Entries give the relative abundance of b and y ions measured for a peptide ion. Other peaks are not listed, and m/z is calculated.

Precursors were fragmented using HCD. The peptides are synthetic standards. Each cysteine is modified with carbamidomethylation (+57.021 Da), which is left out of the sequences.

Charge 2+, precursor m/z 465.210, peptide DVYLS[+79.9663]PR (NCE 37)
175.119 50 "y1"
215.103 20 "b2"
272.172 100 "y2"
439.170 11 "y3"
552.254 3 "y4"
715.317 7 "y5"

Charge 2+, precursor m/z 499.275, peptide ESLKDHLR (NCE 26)
175.119 75 "y1"
217.082 14 "b2"
288.203 14 "y2"
330.166 2 "b3"
334.696 26 "y5++"
391.238 49 "y6++"
425.262 83 "y3"
434.754 69 "y7++"
540.289 100 "y4"
573.288 23 "b5"
668.384 64 "y5"
710.347 4 "b6"
781.468 19 "y6"
823.431 12 "b7"
868.500 4 "y7"

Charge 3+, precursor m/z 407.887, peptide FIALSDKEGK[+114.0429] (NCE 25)
261.156 54 "y1"
318.177 7 "y2"
332.197 13 "b3"
445.281 2 "b4"
445.733 16 "y7++"
447.220 4 "y3"
452.742 28 "b8++"
481.251 15 "y8++"
537.793 3 "y9++"
575.315 7 "y4"
690.342 14 "y5"
777.374 100 "y6"
890.458 7 "y7"
904.477 4 "b8"
961.495 3 "y8"

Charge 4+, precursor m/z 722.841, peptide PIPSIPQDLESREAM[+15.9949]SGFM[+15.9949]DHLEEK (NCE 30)
147.113 9 "y1"
211.144 53 "b2"
276.155 9 "y2"
395.229 4 "b4"
405.198 4 "y3"
459.205 1 "y7++"
508.313 1 "b5"
518.282 4 "y4"
600.263 2 "y15+++"
655.341 12 "y5"
680.972 2 "y17+++"
719.314 2 "y18+++"
762.000 2 "y19+++"
770.368 2 "y6"
794.351 100 "y20+++"
832.046 10 "y21+++"
856.374 2 "y14++"
861.056 2 "y22+++"
893.407 42 "y23+++"
899.890 6 "y15++"
917.403 1 "y7"
964.412 2 "y16++"
1020.954 5 "y17++"
1064.472 1 "y8"
1078.467 10 "y18++"
1121.493 2 "y9"
1142.496 5 "y19++"
1191.023 68 "y20++"
1247.565 2 "y21++"
1291.081 1 "y22++"

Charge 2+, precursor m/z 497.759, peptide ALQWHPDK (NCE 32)
147.113 21 "y1"
185.128 37 "b2"
262.140 11 "y2"
313.187 17 "b3"
359.193 100 "y3"
405.698 6 "y6++"
462.240 15 "y7++"
496.251 27 "y4"
499.266 3 "b4"
636.325 5 "b5"
682.331 39 "y5"
810.389 43 "y6"
848.405 5 "b7"
923.473 4 "y7"

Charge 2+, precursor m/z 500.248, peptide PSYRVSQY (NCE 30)
182.081 26 "y1"
185.092 22 "b2"
345.682 11 "b6++"
409.711 25 "b7++"
504.257 13 "b4"
603.325 7 "b5"
690.357 16 "b6"
815.405 36 "y6"
818.416 35 "b7"
902.437 100 "y7"

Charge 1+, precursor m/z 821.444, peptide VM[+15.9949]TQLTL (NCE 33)
233.150 9 "y2"
247.111 100 "b2"
346.234 7 "y3"
348.159 38 "b3"
474.292 4 "y4"
476.217 40 "b4"
575.340 4 "y5"
589.301 26 "b5"
690.349 5 "b6"

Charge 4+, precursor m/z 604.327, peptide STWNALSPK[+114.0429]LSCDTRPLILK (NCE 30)
147.113 19 "y1"
187.144 2 "y3++"
189.087 27 "b2"
260.197 12 "y2"
373.281 3 "y3"
375.166 2 "b3"
420.787 45 "y7++"
489.209 2 "b4"
519.964 1 "y12+++"
552.315 100 "y13+++"
558.316 2 "y9++"
560.246 10 "b5"
581.326 31 "y14+++"
583.418 3 "y5"
601.832 19 "y10++"
619.021 3 "y15+++"
642.700 5 "y16+++"
658.374 29 "y11++"
673.330 3 "b6"
680.714 5 "y17+++"
742.740 9 "y18+++"
760.362 3 "b7"
779.443 11 "y12++"
827.969 80 "y13++"
840.567 6 "y7"
871.485 55 "y14++"
928.027 14 "y15++"
963.546 16 "y16++"
1020.567 7 "y17++"
1202.656 4 "y10"
1315.740 2 "y11"

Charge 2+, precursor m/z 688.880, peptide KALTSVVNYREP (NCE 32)
116.071 19 "y1"
200.139 28 "b2"
245.113 3 "y2"
313.223 33 "b3"
401.214 13 "y3"
414.271 19 "b4"
501.303 7 "b5"
564.278 19 "y4"
566.827 7 "b10++"
600.372 18 "b6"
631.349 21 "b11++"
678.321 48 "y5"
699.440 7 "b7"
777.389 73 "y6"
876.457 40 "y7"
963.489 90 "y8"
1064.537 100 "y9"
1177.621 58 "y10"
1248.658 51 "y11"

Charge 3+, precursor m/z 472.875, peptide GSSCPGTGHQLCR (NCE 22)
145.061 4 "b2"
392.123 3 "b4"
464.725 5 "y8++"
513.251 100 "y9++"
576.292 2 "y4"
593.266 15 "y10++"
636.782 23 "y11++"
1025.495 1 "y9"